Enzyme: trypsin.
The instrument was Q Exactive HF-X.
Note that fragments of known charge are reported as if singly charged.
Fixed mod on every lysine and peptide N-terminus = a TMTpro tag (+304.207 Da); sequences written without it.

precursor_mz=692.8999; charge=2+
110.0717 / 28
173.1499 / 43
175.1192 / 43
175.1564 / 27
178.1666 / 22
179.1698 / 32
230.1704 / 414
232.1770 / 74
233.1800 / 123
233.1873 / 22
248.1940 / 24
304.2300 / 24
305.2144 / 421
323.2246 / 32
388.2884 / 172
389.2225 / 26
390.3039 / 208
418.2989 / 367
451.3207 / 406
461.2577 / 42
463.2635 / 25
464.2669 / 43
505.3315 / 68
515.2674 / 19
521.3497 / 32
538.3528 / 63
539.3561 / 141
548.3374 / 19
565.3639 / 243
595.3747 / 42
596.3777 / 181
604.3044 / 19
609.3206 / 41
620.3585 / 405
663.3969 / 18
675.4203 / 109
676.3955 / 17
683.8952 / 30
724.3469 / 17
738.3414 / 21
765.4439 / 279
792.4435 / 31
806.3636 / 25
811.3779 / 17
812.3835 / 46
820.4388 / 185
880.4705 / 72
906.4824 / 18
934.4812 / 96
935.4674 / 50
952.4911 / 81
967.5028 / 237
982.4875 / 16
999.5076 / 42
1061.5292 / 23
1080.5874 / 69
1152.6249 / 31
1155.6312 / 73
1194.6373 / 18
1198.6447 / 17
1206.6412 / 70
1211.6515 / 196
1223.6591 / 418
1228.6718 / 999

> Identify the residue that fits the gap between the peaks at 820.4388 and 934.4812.
Observed difference: 114.0424. Matching residue: asparagine (N). Residue mass: 114.0429.

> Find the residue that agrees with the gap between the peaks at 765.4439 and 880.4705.
The observed gap, 115.0266, agrees with the residue mass of aspartate (D), 115.0269.

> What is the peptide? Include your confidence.
ISDAENK
Estimated confidence: 0.85
Also possible: LSDAENK 0.05
I/L variants: identical fragment masses.

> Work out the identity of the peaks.
305.2144 is whole tag, 451.3207 is y1, 620.3585 is b3, 418.2989 is b1, 765.4439 is y4, 565.3639 is y2, 967.5028 is y6, 390.3039 is a1, 820.4388 is b5, 934.4812 is b6, 880.4705 is y5, 505.3315 is b2, 792.4435 is a5, 683.8952 is prec-H2O 2+, 548.3374 is y2-NH3, 906.4824 is a6, 676.3955 is y3-H2O

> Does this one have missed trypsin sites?
It has none.